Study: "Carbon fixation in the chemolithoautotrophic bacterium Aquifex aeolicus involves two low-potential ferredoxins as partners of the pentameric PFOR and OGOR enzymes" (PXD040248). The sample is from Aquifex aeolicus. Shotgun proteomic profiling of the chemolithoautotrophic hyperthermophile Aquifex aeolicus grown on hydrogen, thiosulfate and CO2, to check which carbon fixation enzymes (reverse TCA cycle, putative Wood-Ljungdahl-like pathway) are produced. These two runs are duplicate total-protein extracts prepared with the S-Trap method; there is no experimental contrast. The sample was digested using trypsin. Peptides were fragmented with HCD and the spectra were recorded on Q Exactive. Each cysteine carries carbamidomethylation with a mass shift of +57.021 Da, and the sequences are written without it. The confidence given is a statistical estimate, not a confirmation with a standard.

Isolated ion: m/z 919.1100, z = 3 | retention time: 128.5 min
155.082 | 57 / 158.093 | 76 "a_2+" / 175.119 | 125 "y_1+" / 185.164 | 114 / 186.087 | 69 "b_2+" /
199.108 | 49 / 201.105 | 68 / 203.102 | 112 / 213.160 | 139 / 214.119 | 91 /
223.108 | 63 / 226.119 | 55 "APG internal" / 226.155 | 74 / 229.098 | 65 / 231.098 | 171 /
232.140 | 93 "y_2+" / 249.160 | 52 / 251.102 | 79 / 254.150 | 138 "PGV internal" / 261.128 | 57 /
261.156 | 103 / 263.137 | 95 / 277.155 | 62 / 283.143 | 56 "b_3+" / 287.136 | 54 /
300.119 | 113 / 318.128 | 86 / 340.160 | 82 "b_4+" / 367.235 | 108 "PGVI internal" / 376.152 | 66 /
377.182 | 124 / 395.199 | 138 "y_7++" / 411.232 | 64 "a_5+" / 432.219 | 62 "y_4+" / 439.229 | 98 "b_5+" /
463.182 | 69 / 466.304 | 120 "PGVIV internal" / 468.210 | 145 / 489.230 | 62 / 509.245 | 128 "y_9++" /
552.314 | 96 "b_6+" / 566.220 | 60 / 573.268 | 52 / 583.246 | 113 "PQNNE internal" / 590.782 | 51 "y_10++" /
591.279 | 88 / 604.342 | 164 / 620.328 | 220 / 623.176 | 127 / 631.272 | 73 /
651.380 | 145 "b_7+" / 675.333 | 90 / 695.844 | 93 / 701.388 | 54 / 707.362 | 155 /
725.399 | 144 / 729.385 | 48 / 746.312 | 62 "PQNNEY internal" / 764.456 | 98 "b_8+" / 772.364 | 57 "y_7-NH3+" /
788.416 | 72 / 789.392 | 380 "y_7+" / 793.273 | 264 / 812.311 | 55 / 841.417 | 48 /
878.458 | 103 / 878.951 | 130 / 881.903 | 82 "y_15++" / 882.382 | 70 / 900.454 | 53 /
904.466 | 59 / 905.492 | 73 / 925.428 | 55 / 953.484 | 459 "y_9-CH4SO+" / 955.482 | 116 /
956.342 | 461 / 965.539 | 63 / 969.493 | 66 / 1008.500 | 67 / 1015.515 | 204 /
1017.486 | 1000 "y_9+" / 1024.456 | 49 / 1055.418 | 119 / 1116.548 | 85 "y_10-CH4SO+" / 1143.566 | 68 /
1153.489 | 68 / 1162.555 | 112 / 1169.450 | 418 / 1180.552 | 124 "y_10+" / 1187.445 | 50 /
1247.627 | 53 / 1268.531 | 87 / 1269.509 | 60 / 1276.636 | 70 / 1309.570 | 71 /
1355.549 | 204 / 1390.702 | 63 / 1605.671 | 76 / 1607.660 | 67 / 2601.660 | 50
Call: NAPGVIVIDNPQNNEYPMPIM[+15.9949]AEGR (secure, 99%)
Molecular formula: C118H187N33O39S2
Calculated mass: 2754.3105 Da
Mass error: -0.9 ppm
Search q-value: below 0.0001
From protein: Aspartate-semialdehyde dehydrogenase (asd, O67716)
Residues: 268-292